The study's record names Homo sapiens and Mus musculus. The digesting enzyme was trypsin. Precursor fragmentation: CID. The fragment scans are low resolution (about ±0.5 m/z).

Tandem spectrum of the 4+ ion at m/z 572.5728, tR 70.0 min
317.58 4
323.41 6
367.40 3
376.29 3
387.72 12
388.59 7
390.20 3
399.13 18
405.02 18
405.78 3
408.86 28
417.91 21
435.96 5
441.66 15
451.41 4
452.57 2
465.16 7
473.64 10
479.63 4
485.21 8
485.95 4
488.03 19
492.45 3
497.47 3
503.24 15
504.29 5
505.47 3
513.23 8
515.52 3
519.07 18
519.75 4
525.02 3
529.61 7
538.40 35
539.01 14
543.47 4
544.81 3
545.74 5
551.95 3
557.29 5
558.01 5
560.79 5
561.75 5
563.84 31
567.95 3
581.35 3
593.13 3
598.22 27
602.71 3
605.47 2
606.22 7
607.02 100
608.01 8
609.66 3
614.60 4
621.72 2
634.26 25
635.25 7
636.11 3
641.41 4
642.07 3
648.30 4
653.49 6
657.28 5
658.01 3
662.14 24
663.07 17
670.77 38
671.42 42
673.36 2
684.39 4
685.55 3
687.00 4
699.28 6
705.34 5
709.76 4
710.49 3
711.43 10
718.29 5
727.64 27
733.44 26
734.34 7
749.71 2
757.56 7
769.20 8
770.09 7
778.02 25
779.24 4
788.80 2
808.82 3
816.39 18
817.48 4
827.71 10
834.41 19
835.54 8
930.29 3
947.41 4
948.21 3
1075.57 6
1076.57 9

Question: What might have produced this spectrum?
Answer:
  (tmt)-C(cam)IMVTLQHTAEEIK(tmt)R (99%)

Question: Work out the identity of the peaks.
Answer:
387.72	y4++
488.03	y6++ +AE
405.02	y8+++ +HT
670.77	y9++ +Q
727.64	y10++ +L
778.02	y11++ +T
519.07	y11+++
827.71	y12++ +V
390.20	b1 +(tmt)-C(cam)
503.24	b2 +I
634.26	b3 +M
733.44	b4 +V
834.41	b5 +T
417.91	b5++
947.41	b6 +L
816.39	b5-H2O
485.21	b2-H2O or y10+++
538.40	y7++ or b7++
607.02	y8++ or b8++
504.29	b2 M+1
635.25	b3 M+1
734.34	b4 M+1
817.48	b5-H2O M+1
835.54	b5 M+1

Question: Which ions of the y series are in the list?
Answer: y4, y6, y8, y9, y10, y11 and y12.

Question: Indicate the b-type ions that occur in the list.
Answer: b1, b2, b3, b4, b5 and b6.

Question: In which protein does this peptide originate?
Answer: Exocyst complex component 2 (Exoc2, Q9D4H1, Mus musculus), residues 586 to 600.

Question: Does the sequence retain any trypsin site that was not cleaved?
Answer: After K14; 1 in total.